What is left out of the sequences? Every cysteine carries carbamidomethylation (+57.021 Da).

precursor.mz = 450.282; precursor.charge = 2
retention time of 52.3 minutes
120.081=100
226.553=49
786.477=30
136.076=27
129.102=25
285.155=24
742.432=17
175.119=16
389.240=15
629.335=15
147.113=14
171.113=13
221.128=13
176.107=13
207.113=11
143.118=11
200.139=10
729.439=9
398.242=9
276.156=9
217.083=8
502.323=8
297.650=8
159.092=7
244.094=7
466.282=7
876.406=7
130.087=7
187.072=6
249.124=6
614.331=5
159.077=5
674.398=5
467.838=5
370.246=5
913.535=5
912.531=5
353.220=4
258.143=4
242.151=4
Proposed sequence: IGNLILEK
Posterior probability: 0.99
Other possibilities: none found
Calculated mass: 898.5488 Da
Share of listed intensity explained: 32%
Bonds covered: 7 of 7
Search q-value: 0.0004
Protein match: M42 family peptidase (CBS1_01645, A0ABX5QQC6)
Observed mass: 898.549 Da
Peak labels:
120.081=100 = ?
226.553=49 = ?
786.477=30 = y7+
136.076=27 = ?
129.102=25 = y1-H2O+
285.155=24 = b3+
742.432=17 = ?
175.119=16 = ?
389.240=15 = y3+
629.335=15 = ?
147.113=14 = y1+
171.113=13 = b2+
221.128=13 = ?
176.107=13 = ?
207.113=11 = ?
143.118=11 = a2+
200.139=10 = ?
729.439=9 = ?
398.242=9 = b4+
276.156=9 = y2+
217.083=8 = ?
502.323=8 = y4+
297.650=8 = ?
159.092=7 = ?
244.094=7 = ?
466.282=7 = ?
876.406=7 = ?
130.087=7 = y1-NH3+
187.072=6 = ?
249.124=6 = ?
614.331=5 = ?
159.077=5 = ?
674.398=5 = ?
467.838=5 = ?
370.246=5 = a4+
913.535=5 = ?
912.531=5 = ?
353.220=4 = ?
258.143=4 = y2-H2O+
242.151=4 = ?

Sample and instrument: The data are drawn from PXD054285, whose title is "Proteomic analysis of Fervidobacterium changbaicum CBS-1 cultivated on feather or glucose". This sample is of Fervidobacterium changbaicum origin. Recorded for this sample: strain: CBS-1; genome: CP026721. Cleavage enzyme: trypsin. Instrument for these spectra: Orbitrap Exploris 480.